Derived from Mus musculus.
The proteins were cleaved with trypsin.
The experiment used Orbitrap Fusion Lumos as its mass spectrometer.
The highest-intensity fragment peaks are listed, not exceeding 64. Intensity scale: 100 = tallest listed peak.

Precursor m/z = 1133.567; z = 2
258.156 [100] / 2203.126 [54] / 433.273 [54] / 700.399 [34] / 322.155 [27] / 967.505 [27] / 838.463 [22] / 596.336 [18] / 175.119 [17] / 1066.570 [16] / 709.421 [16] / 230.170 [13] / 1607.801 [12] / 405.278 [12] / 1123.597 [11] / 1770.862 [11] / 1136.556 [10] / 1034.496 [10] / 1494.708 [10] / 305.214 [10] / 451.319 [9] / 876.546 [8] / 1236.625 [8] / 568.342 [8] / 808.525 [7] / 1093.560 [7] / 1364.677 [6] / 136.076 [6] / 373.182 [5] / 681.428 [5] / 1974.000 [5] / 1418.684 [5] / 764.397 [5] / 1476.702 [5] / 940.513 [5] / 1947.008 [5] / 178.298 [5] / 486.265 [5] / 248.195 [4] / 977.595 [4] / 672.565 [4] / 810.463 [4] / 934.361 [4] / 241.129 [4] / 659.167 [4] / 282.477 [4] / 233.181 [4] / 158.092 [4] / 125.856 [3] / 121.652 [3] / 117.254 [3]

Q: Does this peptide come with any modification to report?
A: Yes, it carries a TMTpro tag on the N-terminus and oxidation on M15.

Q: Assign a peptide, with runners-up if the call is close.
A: (+304.21)-QYLEEVGYTDTILDM(+15.99)R - 0.99

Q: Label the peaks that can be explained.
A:
- immonium Y, 136.076
- y1-NH3, 158.092
- y1, 175.119
- y2-CH4SO, 258.156
- cleaved tag, 305.214
- y2, 322.155
- y3-CH4SO, 373.182
- a1, 405.278
- b1, 433.273
- y4-CH4SO, 486.265
- a2, 568.342
- b2, 596.336
- a3, 681.428
- y6-CH4SO, 700.399
- b3, 709.421
- y6, 764.397
- a4, 810.463
- b4, 838.463
- b5, 967.505
- b6, 1066.570
- b7, 1123.597
- y10-CH4SO, 1136.556
- y12-CH4SO, 1364.677